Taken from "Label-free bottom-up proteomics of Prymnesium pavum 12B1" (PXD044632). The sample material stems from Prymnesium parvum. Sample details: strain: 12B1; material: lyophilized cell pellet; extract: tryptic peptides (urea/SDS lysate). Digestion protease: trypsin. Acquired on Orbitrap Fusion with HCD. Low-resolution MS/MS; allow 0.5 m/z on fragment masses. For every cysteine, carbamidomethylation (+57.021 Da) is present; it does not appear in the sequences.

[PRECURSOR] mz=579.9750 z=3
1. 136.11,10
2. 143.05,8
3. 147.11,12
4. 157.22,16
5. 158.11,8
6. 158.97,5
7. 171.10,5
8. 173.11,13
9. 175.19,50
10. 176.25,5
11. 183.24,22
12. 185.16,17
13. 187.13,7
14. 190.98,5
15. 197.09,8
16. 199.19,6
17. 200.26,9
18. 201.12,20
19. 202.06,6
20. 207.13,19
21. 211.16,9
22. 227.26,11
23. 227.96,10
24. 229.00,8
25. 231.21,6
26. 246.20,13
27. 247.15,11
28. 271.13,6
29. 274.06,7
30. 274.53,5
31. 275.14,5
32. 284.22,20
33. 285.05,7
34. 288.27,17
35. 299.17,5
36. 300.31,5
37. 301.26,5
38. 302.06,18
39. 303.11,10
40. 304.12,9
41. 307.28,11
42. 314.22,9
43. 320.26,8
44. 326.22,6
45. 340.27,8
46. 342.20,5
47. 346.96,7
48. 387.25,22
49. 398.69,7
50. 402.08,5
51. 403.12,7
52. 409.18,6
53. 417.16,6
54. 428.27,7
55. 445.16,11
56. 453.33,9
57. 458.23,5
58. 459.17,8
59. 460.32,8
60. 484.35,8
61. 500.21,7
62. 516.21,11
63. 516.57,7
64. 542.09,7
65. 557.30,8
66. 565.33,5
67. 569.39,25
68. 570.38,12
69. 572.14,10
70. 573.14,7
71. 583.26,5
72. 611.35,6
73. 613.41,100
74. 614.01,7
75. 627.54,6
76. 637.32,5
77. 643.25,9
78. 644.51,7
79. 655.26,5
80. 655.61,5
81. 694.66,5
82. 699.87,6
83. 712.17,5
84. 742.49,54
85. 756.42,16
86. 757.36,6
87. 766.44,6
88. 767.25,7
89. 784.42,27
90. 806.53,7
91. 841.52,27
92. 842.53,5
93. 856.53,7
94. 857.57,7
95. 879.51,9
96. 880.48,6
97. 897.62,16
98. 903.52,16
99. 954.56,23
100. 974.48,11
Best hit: INGCPIELVEPEVLR
ID confidence: secure, 99%
Other possibilities: none close
Formula: C76H128N20O24S
Matched intensity: 37%
Bond coverage: 9 of 14
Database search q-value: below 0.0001
From protein: 40S ribosomal protein S16 (AB1Y20_002025, A0AB34J7Y0)
Protein positions: 28-42
Precursor neutral mass: 1736.903 Da
Fragment assignments:
y1	175.19
a2	200.26
b2-NH3	211.16
y2	288.27
y5 2+	307.28
y3	387.25
b4	445.16
y4	516.21
y5	613.41
b6-H2O	637.32
y6	742.49
b7-H2O	766.44
b7	784.42
y7	841.52
y7 iso1	842.53
b8-H2O	879.51
b8	897.62
y8	954.56